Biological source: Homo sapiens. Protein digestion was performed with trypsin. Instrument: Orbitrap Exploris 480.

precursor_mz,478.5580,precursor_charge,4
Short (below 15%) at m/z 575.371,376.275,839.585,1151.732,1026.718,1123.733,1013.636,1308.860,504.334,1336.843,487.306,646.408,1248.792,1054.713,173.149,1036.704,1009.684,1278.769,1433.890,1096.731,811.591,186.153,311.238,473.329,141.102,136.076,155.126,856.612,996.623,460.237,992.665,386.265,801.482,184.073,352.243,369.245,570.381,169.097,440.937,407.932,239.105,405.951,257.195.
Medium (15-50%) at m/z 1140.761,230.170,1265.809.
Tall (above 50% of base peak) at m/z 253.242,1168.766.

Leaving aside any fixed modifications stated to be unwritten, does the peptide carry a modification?
Yes. Modification(s): a TMT 6/10/11-plex tag on the N-terminus, a TMT 6/10/11-plex tag on K3 and a TMT 6/10/11-plex tag on K11.

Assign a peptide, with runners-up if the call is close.
[+229.1629]-RLK[+229.1629]PTNPAAQK[+229.1629] - near certain

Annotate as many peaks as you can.
- y1, 376.275
- y2, 504.334
- y3, 575.371
- y4, 646.408
- b3, 856.612
- b5, 1054.713
- b5+++, 352.243
- b6, 1168.766
- b7, 1265.809
- b8, 1336.843
- y2-NH3, 487.306
- b3-NH3, 839.585
- b5-H2O, 1036.704
- b6-NH3, 1151.732
- b7-NH3, 1248.792
- a5, 1026.718
- a6, 1140.761
- internal PA-CO, 141.102
- internal PA, 169.097
- intact tag, 230.170

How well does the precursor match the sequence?
Calc. m/z 478.5581, error -0.3 ppm.